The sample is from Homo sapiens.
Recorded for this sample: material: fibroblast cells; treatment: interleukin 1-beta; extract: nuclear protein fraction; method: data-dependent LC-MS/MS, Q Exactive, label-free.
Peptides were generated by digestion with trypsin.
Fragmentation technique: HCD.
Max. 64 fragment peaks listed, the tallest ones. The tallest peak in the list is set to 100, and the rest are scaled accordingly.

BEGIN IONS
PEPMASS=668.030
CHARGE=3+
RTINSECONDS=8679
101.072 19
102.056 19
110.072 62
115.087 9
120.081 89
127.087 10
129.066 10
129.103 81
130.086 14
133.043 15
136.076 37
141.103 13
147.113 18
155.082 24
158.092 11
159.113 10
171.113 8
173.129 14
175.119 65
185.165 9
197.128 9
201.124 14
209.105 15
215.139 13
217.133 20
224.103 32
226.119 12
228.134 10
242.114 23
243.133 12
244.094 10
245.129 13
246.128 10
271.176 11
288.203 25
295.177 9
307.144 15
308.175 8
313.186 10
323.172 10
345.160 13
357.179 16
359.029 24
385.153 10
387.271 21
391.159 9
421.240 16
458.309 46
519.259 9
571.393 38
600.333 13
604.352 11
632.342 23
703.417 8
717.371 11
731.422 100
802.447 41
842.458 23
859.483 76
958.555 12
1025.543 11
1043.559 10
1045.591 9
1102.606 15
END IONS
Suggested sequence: KFNEIVAPGSVQC[+57.0215]LAVLR via the M+1 peak [90%]
Bonds covered: 12 of 17 | Organism: Homo sapiens | Order not shown by the fragments: K1-E4, V6-A7, Q12-C13
Fragment annotation:
175.119,y1
288.203,y2
387.271,y3
458.309,y4
571.393,y5
859.483,y7
958.555,y8
1045.591,y9
1102.606,y10
600.333,y11++
519.259,b4
632.342,b5
802.447,b7
1043.559,b10
158.092,y1-NH3
271.176,y2-NH3
842.458,y7-NH3
1025.543,b10-H2O
127.087,int PG-CO
155.082,int PG
171.113,int VA
215.139,int EI-CO
224.103,int PGS-H2O
226.119,int APG
228.134,int VQ
242.114,int PGS
243.133,int EI
244.094,int NE
345.160,int C[+57.0215]LA
357.179,int NEI
391.159,int FNE
101.072,Q immonium
102.056,E immonium
120.081,F immonium
133.043,C(cam) immonium